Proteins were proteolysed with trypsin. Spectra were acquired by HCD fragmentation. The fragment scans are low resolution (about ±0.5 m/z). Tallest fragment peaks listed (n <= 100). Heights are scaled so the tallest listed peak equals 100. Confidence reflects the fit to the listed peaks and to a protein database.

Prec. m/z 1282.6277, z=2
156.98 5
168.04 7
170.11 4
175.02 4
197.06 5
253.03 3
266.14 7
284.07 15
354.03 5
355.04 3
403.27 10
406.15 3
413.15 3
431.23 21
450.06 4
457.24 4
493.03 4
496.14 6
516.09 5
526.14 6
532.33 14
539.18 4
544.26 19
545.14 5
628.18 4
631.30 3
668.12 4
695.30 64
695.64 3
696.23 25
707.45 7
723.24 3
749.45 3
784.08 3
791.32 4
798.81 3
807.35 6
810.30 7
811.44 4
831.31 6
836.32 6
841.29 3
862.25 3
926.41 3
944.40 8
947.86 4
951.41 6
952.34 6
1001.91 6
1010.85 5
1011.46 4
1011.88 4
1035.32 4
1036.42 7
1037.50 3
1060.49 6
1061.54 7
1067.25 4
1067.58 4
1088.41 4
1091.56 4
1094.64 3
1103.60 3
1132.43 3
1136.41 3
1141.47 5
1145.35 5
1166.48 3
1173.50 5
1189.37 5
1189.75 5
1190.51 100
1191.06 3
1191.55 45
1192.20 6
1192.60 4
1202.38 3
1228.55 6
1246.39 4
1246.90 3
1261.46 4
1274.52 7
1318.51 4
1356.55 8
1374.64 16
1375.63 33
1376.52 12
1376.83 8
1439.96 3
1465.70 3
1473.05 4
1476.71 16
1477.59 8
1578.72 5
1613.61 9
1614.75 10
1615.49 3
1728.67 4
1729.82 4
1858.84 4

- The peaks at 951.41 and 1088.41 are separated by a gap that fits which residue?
  The separation is 137.00, consistent with histidine (H) at residue mass 137.06.

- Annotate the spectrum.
  m/z 175.02: y1 +R
m/z 532.33: y4 +PLF
m/z 695.30: y5 +Y
m/z 810.30: y6 +D
m/z 1036.42: y8 +PE
m/z 1190.51: y10 +PG
m/z 1375.63: y12 +GK
m/z 1476.71: y13 +T
m/z 1613.61: y14 +H
m/z 807.35: y14 2+
m/z 1728.67: y15 +D
m/z 1067.58: y18 2+ +LYE
m/z 284.07: b3 +SPV
m/z 431.23: b4 +F
m/z 544.26: b5 +L
m/z 707.45: b6 +Y
m/z 836.32: b7 +E
m/z 951.41: b8 +D
m/z 1088.41: b9 +H
m/z 1374.64: b12 +TGK
m/z 1173.50: y10-NH3
m/z 266.14: b3-H2O
m/z 413.15: b4-H2O
m/z 526.14: b5-H2O
m/z 1228.55: b11-H2O
m/z 1356.55: b12-H2O
m/z 403.27: a4
m/z 1060.49: a9
m/z 545.14: b5 isotope
m/z 811.44: y6 isotope
m/z 1037.50: y8 isotope
m/z 1376.52: y12 isotope
m/z 1477.59: y13 isotope
m/z 1614.75: y14 isotope
m/z 1729.82: y15 isotope

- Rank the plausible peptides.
  SPVFLYEDHTGKPGPEDYPLFR [0.99]

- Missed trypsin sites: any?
  Count: 0.